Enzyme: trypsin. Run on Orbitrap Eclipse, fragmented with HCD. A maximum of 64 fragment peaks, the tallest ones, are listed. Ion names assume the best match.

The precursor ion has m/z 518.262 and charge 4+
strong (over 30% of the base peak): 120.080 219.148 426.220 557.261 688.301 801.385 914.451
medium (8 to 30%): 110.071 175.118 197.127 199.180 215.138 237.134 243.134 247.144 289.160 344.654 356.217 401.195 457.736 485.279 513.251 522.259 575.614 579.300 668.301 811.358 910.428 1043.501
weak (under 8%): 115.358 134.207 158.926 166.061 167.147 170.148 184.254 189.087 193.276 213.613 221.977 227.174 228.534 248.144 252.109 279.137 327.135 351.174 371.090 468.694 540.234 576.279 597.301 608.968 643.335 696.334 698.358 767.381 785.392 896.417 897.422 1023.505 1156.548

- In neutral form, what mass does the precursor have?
  2069.019 Da; that is (m/z − 1.00728) times 4.

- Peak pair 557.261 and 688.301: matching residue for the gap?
  The match is methionine (M): gap 131.040, residue mass 131.040.

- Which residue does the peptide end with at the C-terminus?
  Arginine, R.

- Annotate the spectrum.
  y1 = 175.118, y2 = 289.160, y3 = 426.220, y3++ = 213.613, y4 = 557.261, y4++ = 279.137, y5 = 688.301, y5++ = 344.654, y6 = 801.385, y6++ = 401.195, y7++ = 457.736, y8 = 1043.501, y8++ = 522.259, y10++ = 643.335, y14+++ = 575.614, b2 = 247.144, b6 = 698.358, b7 = 785.392, b8 = 914.451, b10 = 1156.548, y4-NH3 = 540.234, y8-H2O++ = 513.251, b5-H2O = 579.300, b7-H2O = 767.381, b8-H2O = 896.417, b8-NH3 = 897.422, a2 = 219.148, int TS = 189.087, int LL-CO = 199.180, int EL-CO = 215.138, int LL = 227.174, int VH = 237.134, int EL = 243.134, int HN = 252.109, int VHN = 351.174, int LEL = 356.217, H immonium = 110.071, F immonium = 120.080

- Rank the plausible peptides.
  FVVHNTSELELLMMHNR
Confidence: 99%
Close rivals: none

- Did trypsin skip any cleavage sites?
  Missed sites: 0.

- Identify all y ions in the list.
  y1, y2, y3, y4, y5, y6, y7, y8, y10 and y14.

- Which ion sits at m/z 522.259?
  That peak, m/z 522.259, is y8++: the last 8 residues (ELLMMHNR), charge 2+.